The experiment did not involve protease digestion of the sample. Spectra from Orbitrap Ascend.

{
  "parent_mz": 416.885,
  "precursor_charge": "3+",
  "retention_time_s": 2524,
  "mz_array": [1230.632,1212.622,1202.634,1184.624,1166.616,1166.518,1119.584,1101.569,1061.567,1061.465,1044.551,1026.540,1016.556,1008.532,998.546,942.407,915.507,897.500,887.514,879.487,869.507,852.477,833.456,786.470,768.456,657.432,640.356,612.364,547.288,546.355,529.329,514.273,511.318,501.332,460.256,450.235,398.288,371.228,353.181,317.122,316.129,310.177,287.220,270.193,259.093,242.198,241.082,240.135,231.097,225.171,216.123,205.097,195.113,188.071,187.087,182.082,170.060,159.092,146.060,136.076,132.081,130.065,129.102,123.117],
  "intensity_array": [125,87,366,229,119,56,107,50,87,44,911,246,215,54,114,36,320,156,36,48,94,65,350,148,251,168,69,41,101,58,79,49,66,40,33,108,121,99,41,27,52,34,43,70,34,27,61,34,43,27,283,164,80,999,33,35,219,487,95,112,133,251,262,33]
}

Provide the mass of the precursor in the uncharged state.
It is 1247.633 Da, since (m/z − 1.00728) × 3 gives that value.

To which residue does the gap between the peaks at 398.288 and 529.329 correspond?
Gap: 131.041 | Match: methionine (M) | Residue mass: 131.040

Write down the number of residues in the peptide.
9 residues long.

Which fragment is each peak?
y1 = 205.10 | b2 = 270.19 | b3 = 398.29 | b4 = 529.33 | b6 = 786.47 | b7 = 915.51 | b8 = 1044.55 | y1-H2O = 187.09 | y2-H2O = 316.13 | b4-H2O = 511.32 | b6-H2O = 768.46 | b7-H2O = 897.50 | b8-H2O = 1026.54 | a2 = 242.20 | a4 = 501.33 | a7 = 887.51 | a8 = 1016.56 | immonium W = 159.09

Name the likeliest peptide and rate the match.
RLKMKEEEW
Match probability: 99%